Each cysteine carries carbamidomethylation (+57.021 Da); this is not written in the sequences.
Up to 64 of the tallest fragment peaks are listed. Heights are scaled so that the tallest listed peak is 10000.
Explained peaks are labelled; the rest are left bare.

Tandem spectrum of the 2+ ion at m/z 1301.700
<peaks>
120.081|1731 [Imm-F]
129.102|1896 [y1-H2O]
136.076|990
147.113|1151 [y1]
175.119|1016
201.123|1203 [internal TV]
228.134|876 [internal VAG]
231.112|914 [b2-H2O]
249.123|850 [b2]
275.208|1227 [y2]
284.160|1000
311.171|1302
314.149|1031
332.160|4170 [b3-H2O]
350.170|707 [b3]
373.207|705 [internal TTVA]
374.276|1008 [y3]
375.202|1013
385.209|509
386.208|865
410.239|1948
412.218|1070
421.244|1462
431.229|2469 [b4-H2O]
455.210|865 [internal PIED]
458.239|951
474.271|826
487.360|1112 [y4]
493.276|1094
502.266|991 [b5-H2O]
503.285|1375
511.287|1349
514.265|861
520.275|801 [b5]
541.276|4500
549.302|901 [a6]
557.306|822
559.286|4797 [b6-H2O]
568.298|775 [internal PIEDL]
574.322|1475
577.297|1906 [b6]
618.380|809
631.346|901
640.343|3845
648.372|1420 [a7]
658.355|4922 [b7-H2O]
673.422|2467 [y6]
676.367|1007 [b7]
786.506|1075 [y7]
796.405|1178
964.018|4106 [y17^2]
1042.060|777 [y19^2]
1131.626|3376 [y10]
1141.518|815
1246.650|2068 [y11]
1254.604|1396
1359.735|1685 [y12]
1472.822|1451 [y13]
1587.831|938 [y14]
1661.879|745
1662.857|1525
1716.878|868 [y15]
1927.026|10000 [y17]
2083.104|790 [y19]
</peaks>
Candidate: FTTVAGVPIEDLLDSEEIGEIVKK
P(correct): 99%
Share of listed intensity explained: 65%; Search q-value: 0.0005

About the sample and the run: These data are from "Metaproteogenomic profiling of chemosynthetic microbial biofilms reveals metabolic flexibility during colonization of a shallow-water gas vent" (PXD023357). Experimental condition: organism: microbial mat metagenome (Epsilon- and Gammaproteobacteria); material: filamentous microbial biofilm; setting: shallow-water marine gas vent, about 3 m depth; extract: total protein, Laemmli buffer and urea, in-gel trypsin digest; method: label-free nanoLC-MS/MS, C18, Q Exactive HF, data-dependent acquisition. Enzyme: trypsin.